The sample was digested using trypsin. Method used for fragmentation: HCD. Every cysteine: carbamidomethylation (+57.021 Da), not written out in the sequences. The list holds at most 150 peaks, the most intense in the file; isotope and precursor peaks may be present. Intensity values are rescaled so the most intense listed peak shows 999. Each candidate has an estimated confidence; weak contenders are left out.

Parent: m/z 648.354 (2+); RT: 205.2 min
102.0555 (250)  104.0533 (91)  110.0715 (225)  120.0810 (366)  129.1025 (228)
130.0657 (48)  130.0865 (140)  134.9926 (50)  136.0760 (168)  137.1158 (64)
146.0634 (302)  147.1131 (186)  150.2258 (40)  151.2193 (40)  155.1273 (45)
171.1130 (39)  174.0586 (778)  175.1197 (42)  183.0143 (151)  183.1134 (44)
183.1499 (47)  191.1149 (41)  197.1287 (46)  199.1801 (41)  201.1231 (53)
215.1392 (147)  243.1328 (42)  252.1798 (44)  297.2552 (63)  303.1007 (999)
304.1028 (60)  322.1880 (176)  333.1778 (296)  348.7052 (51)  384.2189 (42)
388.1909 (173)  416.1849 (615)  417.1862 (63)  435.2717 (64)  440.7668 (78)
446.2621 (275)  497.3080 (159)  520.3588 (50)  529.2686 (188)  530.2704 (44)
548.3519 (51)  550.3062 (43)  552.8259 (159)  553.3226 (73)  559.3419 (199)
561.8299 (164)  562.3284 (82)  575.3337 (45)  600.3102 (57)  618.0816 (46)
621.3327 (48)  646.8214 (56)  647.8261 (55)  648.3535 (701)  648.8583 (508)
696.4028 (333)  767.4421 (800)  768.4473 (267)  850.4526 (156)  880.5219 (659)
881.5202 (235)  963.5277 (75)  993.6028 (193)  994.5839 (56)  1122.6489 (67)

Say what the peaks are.
147.1131 (y1) | 333.1778 (y3) | 446.2621 (y4) | 559.3419 (y5) | 696.4028 (y6) | 348.7052 (y6++) | 767.4421 (y7) | 384.2189 (y7++) | 880.5219 (y8) | 440.7668 (y8++) | 993.6028 (y9) | 497.3080 (y9++) | 1122.6489 (y10) | 561.8299 (y10++) | 174.0586 (b1) | 303.1007 (b2) | 416.1849 (b3) | 529.2686 (b4) | 600.3102 (b5) | 850.4526 (b7) | 963.5277 (b8) | 129.1025 (y1-H2O) | 130.0865 (y1-NH3) | 552.8259 (y10-H2O++) | 146.0634 (a1) | 388.1909 (a3) | 648.3535 (parent++) | 171.1130 (int. LG) | 215.1392 (int. EL-CO) | 243.1328 (int. EL) | 322.1880 (int. LAH) | 435.2717 (int. LLAH) | 102.0555 (imm E) | 104.0533 (imm M) | 110.0715 (imm H) | 304.1028 (b2 isotope) | 417.1862 (b3 isotope) | 530.2704 (b4 isotope) | 553.3226 (y10-H2O++ isotope) | 562.3284 (y10++ isotope) | 648.8583 (parent++ isotope) | 768.4473 (y7 isotope) | 881.5202 (y8 isotope)

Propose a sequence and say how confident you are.
(ac)-MELLAHLLGEK, 99%